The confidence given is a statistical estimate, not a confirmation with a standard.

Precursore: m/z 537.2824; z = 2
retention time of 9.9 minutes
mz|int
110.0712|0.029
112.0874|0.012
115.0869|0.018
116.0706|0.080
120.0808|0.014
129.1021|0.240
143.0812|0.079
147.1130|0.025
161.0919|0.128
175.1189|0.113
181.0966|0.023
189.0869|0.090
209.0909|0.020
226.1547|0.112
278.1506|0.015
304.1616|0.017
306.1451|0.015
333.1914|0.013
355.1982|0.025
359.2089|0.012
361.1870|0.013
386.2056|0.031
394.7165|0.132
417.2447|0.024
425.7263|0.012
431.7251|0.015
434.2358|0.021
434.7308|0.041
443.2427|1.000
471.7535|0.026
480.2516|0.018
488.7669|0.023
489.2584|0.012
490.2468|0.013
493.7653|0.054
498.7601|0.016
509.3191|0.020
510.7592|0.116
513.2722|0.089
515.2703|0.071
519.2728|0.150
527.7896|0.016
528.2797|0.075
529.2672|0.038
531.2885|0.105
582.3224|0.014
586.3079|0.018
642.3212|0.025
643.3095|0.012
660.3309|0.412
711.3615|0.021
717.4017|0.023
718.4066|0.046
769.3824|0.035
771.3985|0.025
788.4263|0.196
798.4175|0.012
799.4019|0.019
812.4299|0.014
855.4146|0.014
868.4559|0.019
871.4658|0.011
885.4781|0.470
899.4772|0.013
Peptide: STPKENIER
Posterior probability: 0.99
Runners-up: none found
Formula: C44H76N14O17
Precursor mass error: -1.0 ppm
Share of listed intensity explained: 70%
Bond coverage: 8 of 8
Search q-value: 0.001
Source protein: Probable transcriptional regulatory protein Amuc_0709 (Amuc_0709, B2UQ11)
Residues: 60-68
Precursor neutral mass: 1072.550 Da
Peak annotations:
112.0874 → R-17 immonium
161.0919 → a2
175.1189 → y1
189.0869 → b2
226.1547 → int PK
304.1616 → y2
355.1982 → int PKE
386.2056 → y6-17^2
394.7165 → y6^2
417.2447 → y3
434.2358 → y7-18^2
434.7308 → y7-17^2
443.2427 → y7^2
493.7653 → y8^2
513.2722 → y4-18
528.2797 → prec-18^2
531.2885 → y4
582.3224 → int PKENI
642.3212 → y5-18
643.3095 → y5-17
660.3309 → y5
771.3985 → y6-17
788.4263 → y6
868.4559 → y7-17
885.4781 → y7

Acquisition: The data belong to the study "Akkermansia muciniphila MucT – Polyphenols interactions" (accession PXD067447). Organism(s): Akkermansia muciniphila ATCC BAA-835. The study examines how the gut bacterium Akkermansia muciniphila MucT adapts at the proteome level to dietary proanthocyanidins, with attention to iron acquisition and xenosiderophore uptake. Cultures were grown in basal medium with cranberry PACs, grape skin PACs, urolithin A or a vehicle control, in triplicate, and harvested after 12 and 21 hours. Sample conditions: strain: MucT (ATCC BAA-835); material: cells; medium: basal medium; treatment: vehicle control; time: 21 h. For digestion, trypsin was used. For these measurements the instrument was Orbitrap Exploris 480 and fragmentation was done by HCD.